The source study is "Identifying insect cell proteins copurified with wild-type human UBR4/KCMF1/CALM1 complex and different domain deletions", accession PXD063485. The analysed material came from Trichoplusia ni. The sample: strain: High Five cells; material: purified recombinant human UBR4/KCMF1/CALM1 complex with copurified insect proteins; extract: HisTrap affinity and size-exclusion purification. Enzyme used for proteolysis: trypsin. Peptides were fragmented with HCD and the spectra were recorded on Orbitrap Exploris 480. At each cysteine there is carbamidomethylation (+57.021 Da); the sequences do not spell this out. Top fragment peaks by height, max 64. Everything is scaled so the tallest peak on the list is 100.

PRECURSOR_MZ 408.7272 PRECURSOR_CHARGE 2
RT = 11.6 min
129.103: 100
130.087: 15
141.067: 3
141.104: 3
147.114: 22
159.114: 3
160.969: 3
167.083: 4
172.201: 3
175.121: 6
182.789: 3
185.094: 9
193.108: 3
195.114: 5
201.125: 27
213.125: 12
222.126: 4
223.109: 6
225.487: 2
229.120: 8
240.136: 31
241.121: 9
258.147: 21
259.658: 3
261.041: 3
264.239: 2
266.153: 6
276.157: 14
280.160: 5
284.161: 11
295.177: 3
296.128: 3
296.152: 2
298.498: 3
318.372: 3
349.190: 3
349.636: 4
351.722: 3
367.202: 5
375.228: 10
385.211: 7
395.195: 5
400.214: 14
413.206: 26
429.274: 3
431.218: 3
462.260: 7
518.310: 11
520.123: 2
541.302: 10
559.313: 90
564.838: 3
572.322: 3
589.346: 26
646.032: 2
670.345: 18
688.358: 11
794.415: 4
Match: KEPSVEK [99%]
Mass error: +1.2 ppm | Share of listed intensity explained: 74% | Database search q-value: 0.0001 | Source protein: Uncharacterized abhydrolase domain-containing protein DDB_G0269086-like (LOC113499605, A0A7E5W617) | Species: Trichoplusia ni | Order not shown by the fragments: none
Annotation: 129.103: y1-H2O | 130.087: y1-NH3 | 147.114: y1 | 167.083: internal-PS-H2O | 185.094: internal-PS | 201.125: internal-VE-CO | 229.120: internal-VE | 240.136: b2-H2O | 241.121: b2-NH3 | 258.147: b2 | 266.153: internal-PSV-H2O | 276.157: y2 | 280.160: y5^2 | 284.161: internal-PSV | 375.228: y3 | 400.214: precursor-NH3^2 | 413.206: internal-EPSV | 462.260: y4 | 541.302: b5 | 559.313: y5 | 670.345: b6 | 688.358: y6